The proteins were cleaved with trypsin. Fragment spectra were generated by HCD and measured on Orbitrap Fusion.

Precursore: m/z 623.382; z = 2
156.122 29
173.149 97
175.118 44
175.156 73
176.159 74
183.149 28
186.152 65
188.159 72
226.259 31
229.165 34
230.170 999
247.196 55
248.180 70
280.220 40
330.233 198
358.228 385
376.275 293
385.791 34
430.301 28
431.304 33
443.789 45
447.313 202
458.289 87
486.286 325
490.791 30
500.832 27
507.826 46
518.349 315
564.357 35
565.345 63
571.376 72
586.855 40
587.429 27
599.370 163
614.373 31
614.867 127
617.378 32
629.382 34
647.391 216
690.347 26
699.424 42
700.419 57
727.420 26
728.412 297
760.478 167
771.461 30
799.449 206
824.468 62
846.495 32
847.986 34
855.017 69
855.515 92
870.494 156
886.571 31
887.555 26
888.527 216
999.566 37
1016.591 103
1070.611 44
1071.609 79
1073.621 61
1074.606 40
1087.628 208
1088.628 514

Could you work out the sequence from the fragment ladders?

With m/z 623.382 and charge 2+, the precursor has a neutral mass of 1244.749 Da.

For the y series, read from the C-terminus and start from water plus a proton (19.018):
y1 376.275: +357.257 = K(+229.16)
y2 447.313: +71.038 = A
y3 518.349: +71.036 = A
y4 647.391: +129.042 = E
y5 760.478: +113.087 = L/I
y6 888.527: +128.049 = Q
Last y ion to whole peptide (MH+): 357.23 = Q with the terminal +229.16

b ions: N-terminus first, starting mass one proton (1.007):
b1 358.228: +357.221 = Q with the terminal +229.16
b2 486.286: +128.058 = Q
b3 599.370: +113.084 = L/I
b4 728.412: +129.042 = E
b5 799.449: +71.037 = A
b6 870.494: +71.045 = A
MH+ less water exceeds the last b ion by 357.25, corresponding to K(+229.16)

Record: peptide [TMT6plex]-QQLEAAK[TMT6plex], matched; mass 1244.749 Da, calculated. These steps cannot tell L from I.

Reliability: confident
Annotation: intact tag 230.170, a1 330.233, b1 358.228, y1 376.275, y2 447.313, a2 458.289, b2 486.286, y3 518.349, a3 571.376, b3 599.370, precursor-H2O++ 614.373, precursor-NH3++ 614.867, y4-H2O 629.382, y4 647.391, a4 700.419, b4 728.412, y5 760.478, b5 799.449, b6 870.494, y6 888.527